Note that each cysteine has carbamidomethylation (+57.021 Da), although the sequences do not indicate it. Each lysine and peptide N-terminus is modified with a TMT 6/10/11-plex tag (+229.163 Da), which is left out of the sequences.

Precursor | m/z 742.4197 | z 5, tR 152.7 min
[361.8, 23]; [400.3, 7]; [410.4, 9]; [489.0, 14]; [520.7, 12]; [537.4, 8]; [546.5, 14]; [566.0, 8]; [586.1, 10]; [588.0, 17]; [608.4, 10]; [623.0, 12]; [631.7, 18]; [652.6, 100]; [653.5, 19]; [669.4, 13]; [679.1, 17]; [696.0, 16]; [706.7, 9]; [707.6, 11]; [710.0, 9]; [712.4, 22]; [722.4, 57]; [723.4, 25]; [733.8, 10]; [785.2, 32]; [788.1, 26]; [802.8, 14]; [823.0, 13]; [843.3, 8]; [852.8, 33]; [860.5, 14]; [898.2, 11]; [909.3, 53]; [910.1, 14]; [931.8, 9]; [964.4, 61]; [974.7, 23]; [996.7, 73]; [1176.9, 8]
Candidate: AVHANPPTLLLPVAHMLEVGDPDDLAFLRK [almost certain]
Calculated monoisotopic mass: 3707.0639 Da
Precursor mass error: -0.5 ppm
Share of listed intensity explained: 69%
Bond coverage: 18 of 29
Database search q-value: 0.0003
Taxon: Homo sapiens
Peak assignments:
y6^2 489.0
y7^2 546.5
y9^2 652.6
y10^2 710.0
y12^2 788.1
y13^2 852.8
y14^2 909.3
y15^2 974.7
y16^3 696.0
y19^2 1176.9
y19^3 785.2
y21^3 860.5
y22^3 898.2
y23^3 931.8
b2 400.3
b3 537.4
b4 608.4
b5 722.4
b5^2 361.8
b6^2 410.4
b9^2 566.0
b11^2 679.1
b15^3 588.0
b16^3 631.7
b17^3 669.4
b18^3 712.4
b5 isotope 723.4

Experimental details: The specimen is from Homo sapiens. Sample conditions: fraction: 2. The enzyme used for digestion was trypsin. The fragmentation method was CID, and the measurements were made on Orbitrap Fusion Lumos. Fragment m/z values are accurate only to about 0.5.